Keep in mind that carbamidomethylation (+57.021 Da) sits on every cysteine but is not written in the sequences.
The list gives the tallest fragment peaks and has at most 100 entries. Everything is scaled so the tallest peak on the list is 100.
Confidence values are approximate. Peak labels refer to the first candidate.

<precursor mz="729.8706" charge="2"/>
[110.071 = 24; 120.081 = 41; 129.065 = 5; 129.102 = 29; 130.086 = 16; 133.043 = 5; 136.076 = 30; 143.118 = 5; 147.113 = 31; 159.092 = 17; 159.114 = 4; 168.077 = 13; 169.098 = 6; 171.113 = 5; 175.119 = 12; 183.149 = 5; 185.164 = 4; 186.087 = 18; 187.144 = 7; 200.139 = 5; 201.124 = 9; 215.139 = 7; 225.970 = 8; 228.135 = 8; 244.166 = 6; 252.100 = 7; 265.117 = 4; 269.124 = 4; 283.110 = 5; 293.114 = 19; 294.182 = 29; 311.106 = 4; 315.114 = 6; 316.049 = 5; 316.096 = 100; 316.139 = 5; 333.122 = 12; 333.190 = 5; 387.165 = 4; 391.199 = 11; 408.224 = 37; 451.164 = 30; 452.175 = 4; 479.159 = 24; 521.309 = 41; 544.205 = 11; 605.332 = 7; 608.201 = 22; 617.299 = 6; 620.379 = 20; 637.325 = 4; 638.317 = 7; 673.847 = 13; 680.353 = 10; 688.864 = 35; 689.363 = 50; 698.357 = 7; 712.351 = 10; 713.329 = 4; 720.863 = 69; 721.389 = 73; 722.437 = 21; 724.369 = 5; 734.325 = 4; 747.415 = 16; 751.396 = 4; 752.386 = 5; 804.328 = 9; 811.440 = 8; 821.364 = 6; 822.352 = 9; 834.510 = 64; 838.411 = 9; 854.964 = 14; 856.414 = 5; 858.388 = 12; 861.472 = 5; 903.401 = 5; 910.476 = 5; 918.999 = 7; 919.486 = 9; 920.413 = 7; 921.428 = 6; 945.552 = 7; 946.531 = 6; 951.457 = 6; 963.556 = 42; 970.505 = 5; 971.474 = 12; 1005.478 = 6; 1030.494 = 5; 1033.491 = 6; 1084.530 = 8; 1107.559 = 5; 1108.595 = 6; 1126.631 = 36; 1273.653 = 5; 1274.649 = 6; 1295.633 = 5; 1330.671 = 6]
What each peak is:
- y1 +K, 147.113
- y2 +F, 294.182
- y3 +N, 408.224
- y4 +L, 521.309
- y5 +V, 620.379
- y7 +LT, 834.510
- y8 +E, 963.556
- y10 +M[+15.9949]Y, 1273.653
- y10++, 637.325
- y11 +G, 1330.671
- b2 +QG, 186.087
- b3 +M[+15.9949], 333.122
- y1-H2O, 129.102
- y1-NH3, 130.086
- y3-NH3, 391.199
- y8-H2O, 945.552
- y8-NH3, 946.531
- y9-H2O, 1108.595
- y10-CH4SO++, 605.332
- b2-H2O, 168.077
- b3-CH4SO, 269.124
- b3-H2O, 315.114
- b3-NH3, 316.096
- b4-NH3, 479.159
- b5-NH3, 608.201
- b8-H2O, 920.413
- b9-H2O, 1033.491
- parent-H2O++, 720.863
- internal LT-CO, 187.144
- internal LN-CO, 200.139
- internal TV, 201.124
- internal LT, 215.139
- internal LN, 228.135
- internal YE-CO, 265.117
- internal M[+15.9949]Y-CO, 283.110
- internal YE, 293.114
- internal M[+15.9949]Y, 311.106
- F immonium, 120.081
- Y immonium, 136.076
- y10 M+1, 1274.649
Proposed peptides:
  QGM[+15.9949]YELTVLNFK (confidence 0.99)
Mass error: +2.9 ppm
Cleavages seen: 10 of 11
Precursor neutral mass: 1457.727 Da

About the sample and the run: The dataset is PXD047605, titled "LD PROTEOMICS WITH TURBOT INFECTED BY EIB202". Organism of origin: Scophthalmus maximus. Sample details: material: liver lipid droplets; time: 48 hours post-injection; treatment: PBS injection (control). Protease: trypsin. Fragmentation by HCD; spectra measured on Q Exactive HF.